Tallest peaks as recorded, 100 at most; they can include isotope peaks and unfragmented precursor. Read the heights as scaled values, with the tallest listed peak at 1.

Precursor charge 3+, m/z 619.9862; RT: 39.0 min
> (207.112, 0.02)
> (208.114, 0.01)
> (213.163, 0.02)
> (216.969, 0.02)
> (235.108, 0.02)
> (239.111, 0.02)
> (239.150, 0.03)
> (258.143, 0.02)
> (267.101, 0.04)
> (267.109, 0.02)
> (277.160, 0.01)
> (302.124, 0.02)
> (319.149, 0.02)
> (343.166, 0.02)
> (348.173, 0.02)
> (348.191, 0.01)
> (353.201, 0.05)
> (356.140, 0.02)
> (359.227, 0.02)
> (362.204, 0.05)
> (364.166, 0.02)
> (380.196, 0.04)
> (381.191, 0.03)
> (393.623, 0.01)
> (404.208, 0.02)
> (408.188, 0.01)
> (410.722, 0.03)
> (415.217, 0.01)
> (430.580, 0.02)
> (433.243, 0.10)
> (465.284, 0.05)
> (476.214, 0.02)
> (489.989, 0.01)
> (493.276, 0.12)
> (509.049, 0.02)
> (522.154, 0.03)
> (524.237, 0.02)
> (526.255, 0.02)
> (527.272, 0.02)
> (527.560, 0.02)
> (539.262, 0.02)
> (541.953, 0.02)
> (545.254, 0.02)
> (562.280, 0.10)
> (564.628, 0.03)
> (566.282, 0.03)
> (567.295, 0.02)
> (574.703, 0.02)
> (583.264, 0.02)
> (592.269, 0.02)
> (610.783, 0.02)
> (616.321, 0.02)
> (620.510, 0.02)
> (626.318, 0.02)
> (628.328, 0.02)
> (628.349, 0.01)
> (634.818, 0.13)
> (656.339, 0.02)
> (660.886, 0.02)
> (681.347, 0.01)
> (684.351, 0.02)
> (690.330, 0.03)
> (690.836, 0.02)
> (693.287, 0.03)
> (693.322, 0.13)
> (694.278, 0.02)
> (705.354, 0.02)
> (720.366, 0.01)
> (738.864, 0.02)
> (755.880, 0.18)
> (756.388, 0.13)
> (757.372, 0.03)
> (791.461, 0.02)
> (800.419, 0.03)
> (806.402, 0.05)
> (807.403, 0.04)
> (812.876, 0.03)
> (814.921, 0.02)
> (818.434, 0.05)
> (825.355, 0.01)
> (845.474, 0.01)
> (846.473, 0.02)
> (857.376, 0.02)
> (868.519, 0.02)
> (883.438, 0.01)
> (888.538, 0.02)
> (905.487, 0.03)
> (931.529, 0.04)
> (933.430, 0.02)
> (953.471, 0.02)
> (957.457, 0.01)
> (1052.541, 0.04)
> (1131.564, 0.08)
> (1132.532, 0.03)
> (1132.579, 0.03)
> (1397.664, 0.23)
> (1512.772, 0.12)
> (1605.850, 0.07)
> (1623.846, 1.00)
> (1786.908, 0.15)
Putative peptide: AYLLEHPEVLMEASQK
Match confidence: 99%
PTMs: none; Calculated mass: 1856.9342 Da; Share of listed intensity explained: 64%; Bonds covered: 12 of 15; Protein match: Outer membrane protein (CCNA_01956, A0A0H3C8M2); Position in protein: 39-54; Precursor neutral mass: 1856.937 Da; Residues whose order the peaks leave open: P7-E8, S14-K16
What each peak is: y14 = 1623.846, y12 = 1397.664, y13^2 = 755.880, y15 = 1786.908, y11^2 = 634.818, y6 = 693.322, y13^2 isotope = 756.388, LLEH internal = 493.276, y4 = 433.243, y5 = 562.280, y10 = 1131.564, y14-18 = 1605.850, y7 = 806.402, y3 = 362.204, y7 isotope = 807.403, b9 = 1052.541, y10^2 = 566.282, y8 = 905.487, y12-18^2 = 690.330, EH internal = 267.109, y14^3 = 541.953, y12-18^2 isotope = 690.836, a2 = 207.112, b8 = 953.471, EH-28 internal = 239.111, y2-17 = 258.143, b2 = 235.108, y5-17 = 545.254, b3 = 348.191

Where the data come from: The specimen is from Caulobacter vibrioides NA1000. The sample: strain: NA1000; medium: PYE. The digesting enzyme was trypsin. Recorded on timsTOF Pro.